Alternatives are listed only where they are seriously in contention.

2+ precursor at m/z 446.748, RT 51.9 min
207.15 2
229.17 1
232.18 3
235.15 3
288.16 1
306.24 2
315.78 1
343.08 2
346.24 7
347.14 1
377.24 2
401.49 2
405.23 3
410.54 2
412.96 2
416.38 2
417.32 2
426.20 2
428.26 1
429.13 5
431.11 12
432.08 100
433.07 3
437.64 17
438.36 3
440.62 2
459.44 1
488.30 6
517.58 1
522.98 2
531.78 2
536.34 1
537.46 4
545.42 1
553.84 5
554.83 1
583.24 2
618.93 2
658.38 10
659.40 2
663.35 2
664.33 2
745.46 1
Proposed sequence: FSGLAELR
Assignment confidence: 98%
Mods: none
Calculated mass: 891.4814 Da
Intensity explained: 19%
Cleavages seen: 2 of 7
Protein match: Insulin-like growth factor-binding protein complex acid labile subunit (IGFALS, P35858)
Protein's organism: Homo sapiens
Specificity: one end was not made by the enzyme
Order not shown by the fragments: F1-S2, G3-L4, A5-R8
Matched peaks: [(207.15, "a2"), (235.15, "b2"), (405.23, "b4"), (437.64, "parent-H2O++"), (488.30, "y4"), (658.38, "y6"), (659.40, "y6 iso1")]

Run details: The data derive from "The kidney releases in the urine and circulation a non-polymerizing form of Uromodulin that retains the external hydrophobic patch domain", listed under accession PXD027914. Species: Homo sapiens. Experimental condition: method: Orbitrap Fusion Lumos, trypsin digest, CID. Peptides were produced with trypsin as the protease. The spectra were recorded with CID fragmentation. Fragment masses are of low resolution, good to about 0.5 m/z.